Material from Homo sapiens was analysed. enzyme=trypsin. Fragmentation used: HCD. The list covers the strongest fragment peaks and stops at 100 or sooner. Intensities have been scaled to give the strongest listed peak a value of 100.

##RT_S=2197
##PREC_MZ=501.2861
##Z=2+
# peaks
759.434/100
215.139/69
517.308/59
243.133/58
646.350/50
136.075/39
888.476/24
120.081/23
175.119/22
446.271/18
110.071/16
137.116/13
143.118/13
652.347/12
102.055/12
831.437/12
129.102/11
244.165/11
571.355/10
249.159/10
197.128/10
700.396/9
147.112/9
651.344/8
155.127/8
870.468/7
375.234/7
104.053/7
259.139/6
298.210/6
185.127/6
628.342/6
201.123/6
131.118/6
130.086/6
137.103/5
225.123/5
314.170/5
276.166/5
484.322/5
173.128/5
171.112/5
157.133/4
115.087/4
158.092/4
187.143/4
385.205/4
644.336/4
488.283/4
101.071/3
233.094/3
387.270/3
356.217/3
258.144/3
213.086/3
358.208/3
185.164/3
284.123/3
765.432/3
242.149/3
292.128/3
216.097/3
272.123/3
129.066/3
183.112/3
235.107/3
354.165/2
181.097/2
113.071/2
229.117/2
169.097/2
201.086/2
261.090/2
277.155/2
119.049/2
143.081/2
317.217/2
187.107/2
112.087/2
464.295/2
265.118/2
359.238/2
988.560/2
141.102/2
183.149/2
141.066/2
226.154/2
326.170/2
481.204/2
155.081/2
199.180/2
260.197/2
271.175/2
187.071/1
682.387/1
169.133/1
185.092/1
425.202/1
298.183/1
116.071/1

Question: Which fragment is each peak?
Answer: y1 at 175.119, y2 at 276.166, y3 at 375.234, y4 at 446.271, y5 at 517.308, y6 at 646.350, y7 at 759.434, y8 at 888.476, b2 at 243.133, b3 at 356.217, y1-NH3 at 158.092, y2-NH3 at 259.139, y3-NH3 at 358.208, y6-H2O at 628.342, y8-H2O at 870.468, b2-H2O at 225.123, a2 at 215.139, int AA-CO at 115.087, int AA at 143.081, int AV-CO at 143.118, int AV at 171.112, int VT-CO at 173.128, int VT-H2O at 183.112, int EA at 201.086, int VT at 201.123, int AAV at 242.149, int EAA at 272.123, int LEA at 314.170, int LEAA at 385.205, imm(E) at 102.055, imm(R-NH3) at 112.087

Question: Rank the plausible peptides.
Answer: LELEAAVTR
Conf.: 99%